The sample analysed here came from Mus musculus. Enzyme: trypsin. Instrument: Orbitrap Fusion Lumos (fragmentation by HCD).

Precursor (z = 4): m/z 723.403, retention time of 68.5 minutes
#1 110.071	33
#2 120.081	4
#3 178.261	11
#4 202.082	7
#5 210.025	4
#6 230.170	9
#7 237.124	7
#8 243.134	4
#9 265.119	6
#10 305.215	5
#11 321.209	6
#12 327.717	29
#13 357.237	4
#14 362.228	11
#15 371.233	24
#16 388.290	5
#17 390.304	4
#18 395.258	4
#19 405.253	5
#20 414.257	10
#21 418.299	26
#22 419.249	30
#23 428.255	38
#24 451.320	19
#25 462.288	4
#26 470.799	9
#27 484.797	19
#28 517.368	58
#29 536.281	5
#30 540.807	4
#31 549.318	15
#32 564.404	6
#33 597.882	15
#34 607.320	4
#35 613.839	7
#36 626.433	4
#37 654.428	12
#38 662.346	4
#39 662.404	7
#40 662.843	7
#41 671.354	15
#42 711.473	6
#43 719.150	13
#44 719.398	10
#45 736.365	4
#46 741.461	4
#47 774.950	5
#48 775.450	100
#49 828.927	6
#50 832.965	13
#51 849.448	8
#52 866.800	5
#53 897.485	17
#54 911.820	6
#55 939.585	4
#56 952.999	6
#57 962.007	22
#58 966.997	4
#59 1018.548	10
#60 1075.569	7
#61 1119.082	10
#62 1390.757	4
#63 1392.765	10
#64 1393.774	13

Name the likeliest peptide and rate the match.
1. (+304.21)-LVHSNLEEDPEEVRVEFIK(+304.21) (confident, 99%)

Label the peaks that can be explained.
110.071  H immonium
120.081  F immonium
202.082  int(SN)
243.134  int(LE)
305.215  intact tag
327.717  b3^2+
362.228  b4-18^2+
371.233  b4^2+
390.304  a1
418.299  b1
419.249  b5-18^2+
428.255  b5^2+
451.320  y1
484.797  b6^2+
517.368  b2
540.807  b7-17^2+
549.318  b7^2+
564.404  y2
597.882  y7^2+
613.839  b8^2+
626.433  a3
654.428  b3
662.346  b9-18^2+
662.404  y8^2+
662.843  b9-17^2+
671.354  b9^2+
711.473  y3
719.150  precursor-17^4+
719.398  precursor-17^4+ M+1
741.461  b4
775.450  y10^2+
832.965  y11^2+
897.485  y12^2+
939.585  y5
952.999  y13-18^2+
962.007  y13^2+
1018.548  y14^2+
1075.569  y15^2+
1119.082  y16^2+

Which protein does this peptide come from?
Intraflagellar transport protein 22 homolog (Ift22, Q9DAI2), residues 145 to 163.